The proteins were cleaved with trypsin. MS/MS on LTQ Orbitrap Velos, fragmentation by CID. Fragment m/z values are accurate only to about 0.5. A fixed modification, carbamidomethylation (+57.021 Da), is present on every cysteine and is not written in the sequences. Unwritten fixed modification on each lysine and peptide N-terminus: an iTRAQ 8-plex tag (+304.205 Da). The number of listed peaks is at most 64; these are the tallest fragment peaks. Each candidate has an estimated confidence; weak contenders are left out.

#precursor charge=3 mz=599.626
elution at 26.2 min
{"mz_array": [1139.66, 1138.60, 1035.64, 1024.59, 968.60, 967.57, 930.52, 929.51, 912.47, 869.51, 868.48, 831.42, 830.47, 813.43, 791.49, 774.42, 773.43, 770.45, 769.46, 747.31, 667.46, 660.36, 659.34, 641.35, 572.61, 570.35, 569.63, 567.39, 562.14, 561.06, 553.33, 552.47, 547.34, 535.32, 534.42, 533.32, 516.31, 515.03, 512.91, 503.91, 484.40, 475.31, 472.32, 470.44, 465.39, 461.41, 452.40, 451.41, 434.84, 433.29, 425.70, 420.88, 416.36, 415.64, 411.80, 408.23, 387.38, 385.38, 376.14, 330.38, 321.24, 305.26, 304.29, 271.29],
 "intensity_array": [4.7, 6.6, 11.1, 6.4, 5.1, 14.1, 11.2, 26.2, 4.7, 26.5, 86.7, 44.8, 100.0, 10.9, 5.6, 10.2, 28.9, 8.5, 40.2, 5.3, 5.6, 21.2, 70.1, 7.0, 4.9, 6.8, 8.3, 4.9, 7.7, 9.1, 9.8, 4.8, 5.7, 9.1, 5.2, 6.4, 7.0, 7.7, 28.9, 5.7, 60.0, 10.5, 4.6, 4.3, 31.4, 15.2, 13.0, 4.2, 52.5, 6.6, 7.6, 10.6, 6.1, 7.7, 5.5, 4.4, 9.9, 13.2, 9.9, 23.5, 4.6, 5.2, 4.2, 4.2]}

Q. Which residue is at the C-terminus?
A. Arginine, i.e. R.

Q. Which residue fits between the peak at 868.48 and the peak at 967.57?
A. Here the gap is 99.09, a match for valine (V) with its residue mass of 99.07.

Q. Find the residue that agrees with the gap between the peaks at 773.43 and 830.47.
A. The spacing of 57.04 matches glycine (G), whose residue mass is 57.02.

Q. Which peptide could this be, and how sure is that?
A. TM[+15.9949]TDVVGNPEEER, very strong, 99%

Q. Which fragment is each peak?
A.
| m/z | ion |
|---|---|
| 304.29 | y2 |
| 433.29 | y3 |
| 659.34 | y5 |
| 330.38 | y5²⁺ |
| 773.43 | y6 |
| 387.38 | y6²⁺ |
| 830.47 | y7 |
| 929.51 | y8 |
| 465.39 | y8²⁺ |
| 515.03 | y9²⁺ |
| 553.33 | b2 |
| 769.46 | b4 |
| 385.38 | b4²⁺ |
| 868.48 | b5 |
| 434.84 | b5²⁺ |
| 967.57 | b6 |
| 484.40 | b6²⁺ |
| 1024.59 | b7 |
| 512.91 | b7²⁺ |
| 1138.60 | b8 |
| 641.35 | y5-H2O |
| 813.43 | y7-NH3 |
| 912.47 | y8-NH3 |
| 535.32 | b2-H2O |
| 475.31 | b6-H2O²⁺ |
| 503.91 | b7-H2O²⁺ |
| 561.06 | b8-H2O²⁺ |
| 660.36 | y5 iso1 |
| 770.45 | b4 iso1 |
| 774.42 | y6 iso1 |
| 831.42 | y7 iso1 |
| 869.51 | b5 iso1 |
| 930.52 | y8 iso1 |
| 968.60 | b6 iso1 |
| 1139.66 | b8 iso1 |

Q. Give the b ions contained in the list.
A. b2, b4, b5, b6, b7 and b8.